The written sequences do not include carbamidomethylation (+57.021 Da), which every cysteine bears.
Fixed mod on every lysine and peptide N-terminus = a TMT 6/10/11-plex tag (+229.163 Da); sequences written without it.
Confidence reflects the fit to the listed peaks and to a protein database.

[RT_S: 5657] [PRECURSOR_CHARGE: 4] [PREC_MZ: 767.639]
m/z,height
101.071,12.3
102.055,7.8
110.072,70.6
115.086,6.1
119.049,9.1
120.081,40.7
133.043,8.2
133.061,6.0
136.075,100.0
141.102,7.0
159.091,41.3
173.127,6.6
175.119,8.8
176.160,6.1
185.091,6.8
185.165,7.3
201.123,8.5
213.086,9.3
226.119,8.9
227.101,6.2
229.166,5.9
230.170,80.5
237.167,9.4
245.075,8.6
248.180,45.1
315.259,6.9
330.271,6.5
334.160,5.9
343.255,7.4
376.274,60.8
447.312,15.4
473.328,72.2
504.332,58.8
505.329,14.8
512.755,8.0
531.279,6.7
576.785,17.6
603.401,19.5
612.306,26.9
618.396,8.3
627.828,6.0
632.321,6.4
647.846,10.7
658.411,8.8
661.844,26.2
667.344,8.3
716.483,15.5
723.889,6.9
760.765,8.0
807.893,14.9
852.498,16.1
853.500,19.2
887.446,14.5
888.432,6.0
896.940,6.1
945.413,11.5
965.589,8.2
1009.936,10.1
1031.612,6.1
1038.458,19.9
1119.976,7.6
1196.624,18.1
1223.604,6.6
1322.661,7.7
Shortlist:
1) FFTFDHQAVYECDEGYILVGAK: 0.99
PTMs: only the fixed ones
Theoretical neutral mass: 3066.5203 Da
Share of listed intensity explained: 59%
Organism: Bos taurus
Neutral mass: 3066.527 Da
Order not shown by the fragments: F1-D5, Y10-E11, C12-D13
Ions assigned:
Q immonium: 101.071
E immonium: 102.055
H immonium: 110.072
F immonium: 120.081
C(cam) immonium: 133.043
Y immonium: 136.075
tag ion: 230.170
internal DE: 245.075
y1+: 376.274
y2+: 447.312
y3+: 504.332
b6++: 512.755
b7++: 576.785
y4+: 603.401
b8++: 612.306
b9++: 661.844
y5+: 716.483
b11++: 807.893
b5+: 887.446
b13++: 945.413
b14++: 1009.936
b15++: 1038.458
b16++: 1119.976
b8+: 1223.604
b9+: 1322.661
Apparently also in the isolation window: LGPLAGDVEDHLSFLEK [z=3] - y3+ 618.396, y5+ 852.498, b7+ 853.500, y6+ 965.589, b10+ 1196.624

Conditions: The sample was prepared from Bos taurus. Conditions of this sample: strain: Holstein; material: blood plasma. enzyme=trypsin. The mass spectrometer was Q Exactive Plus.